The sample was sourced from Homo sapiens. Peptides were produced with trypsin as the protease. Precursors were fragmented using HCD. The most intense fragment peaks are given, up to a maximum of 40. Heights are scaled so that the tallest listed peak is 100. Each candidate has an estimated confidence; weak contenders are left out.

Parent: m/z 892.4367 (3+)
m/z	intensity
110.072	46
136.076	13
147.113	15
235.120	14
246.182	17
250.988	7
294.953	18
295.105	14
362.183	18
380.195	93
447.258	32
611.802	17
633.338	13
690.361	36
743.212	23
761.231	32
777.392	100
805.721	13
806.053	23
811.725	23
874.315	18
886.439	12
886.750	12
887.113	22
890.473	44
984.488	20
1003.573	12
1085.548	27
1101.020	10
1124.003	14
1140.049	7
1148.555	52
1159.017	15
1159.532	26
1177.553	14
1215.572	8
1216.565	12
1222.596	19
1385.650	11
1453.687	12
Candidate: LEHPTQQDIDLYHTMYMEALVK
Chance of being right: 90%
PTMs: none
Intensity explained: 53%
Species: Homo sapiens
Neutral mass: 2674.288 Da
Peak labels: 110.07 -> imm H, 136.08 -> imm Y, 147.11 -> y1, 235.12 -> HP internal, 246.18 -> y2, 362.18 -> b3-H2O, 380.20 -> b3, 611.80 -> y10^2, 811.73 -> y20^3, 886.44 -> parent-H2O^3, 886.75 -> parent-NH3^3, 984.49 -> y8, 1085.55 -> y9, 1140.05 -> y19-NH3^2, 1148.56 -> y19^2, 1159.02 -> b19^2, 1159.53 -> b10-H2O, 1177.55 -> b10, 1215.57 -> b20^2, 1222.60 -> y10, 1385.65 -> y11, 1453.69 -> b12